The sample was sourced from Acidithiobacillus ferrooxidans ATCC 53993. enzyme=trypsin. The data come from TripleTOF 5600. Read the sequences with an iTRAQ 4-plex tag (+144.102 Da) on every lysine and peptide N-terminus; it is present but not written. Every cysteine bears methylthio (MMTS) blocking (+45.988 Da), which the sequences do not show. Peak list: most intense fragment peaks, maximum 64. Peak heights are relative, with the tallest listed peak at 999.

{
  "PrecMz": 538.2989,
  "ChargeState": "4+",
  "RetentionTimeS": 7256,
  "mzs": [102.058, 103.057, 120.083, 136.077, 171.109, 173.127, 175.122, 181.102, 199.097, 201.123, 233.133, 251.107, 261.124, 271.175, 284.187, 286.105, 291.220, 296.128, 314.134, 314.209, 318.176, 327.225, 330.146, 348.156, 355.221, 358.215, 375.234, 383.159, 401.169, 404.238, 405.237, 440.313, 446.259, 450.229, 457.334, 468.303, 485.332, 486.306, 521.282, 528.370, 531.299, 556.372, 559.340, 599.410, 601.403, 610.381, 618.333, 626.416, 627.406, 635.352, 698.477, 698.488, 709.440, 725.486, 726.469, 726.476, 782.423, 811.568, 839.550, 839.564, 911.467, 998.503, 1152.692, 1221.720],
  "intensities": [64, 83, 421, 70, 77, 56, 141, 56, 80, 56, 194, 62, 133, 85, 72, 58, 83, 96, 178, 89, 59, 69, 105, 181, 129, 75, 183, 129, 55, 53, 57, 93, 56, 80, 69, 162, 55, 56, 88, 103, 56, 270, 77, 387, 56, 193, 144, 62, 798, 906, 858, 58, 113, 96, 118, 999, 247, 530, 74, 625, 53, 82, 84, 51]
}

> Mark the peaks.
  120.083 F immonium
  136.077 Y immonium
  175.122 y1
  201.123 internal SL
  261.124 internal PY
  271.175 y2-NH3
  296.128 internal PTD-H2O
  314.134 internal PTD
  314.209 b5++
  318.176 y5++
  330.146 internal PYS-H2O
  348.156 internal PYS
  355.221 b2-NH3
  358.215 y3-NH3
  375.234 y3
  401.169 internal PTDS
  457.334 a3
  468.303 b3-NH3
  485.332 b3
  556.372 b4
  599.410 a5
  610.381 b5-NH3
  618.333 y5-NH3
  627.406 b5
  635.352 y5
  709.440 b6-NH3
  726.476 b6
  782.423 y6
  811.568 a7
  839.564 b7
  911.467 y7
  998.503 y8
  1152.692 b10
  1221.720 b11-H2O

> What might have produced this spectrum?
1. RAIAAVLPTDSEFPYSLR - secure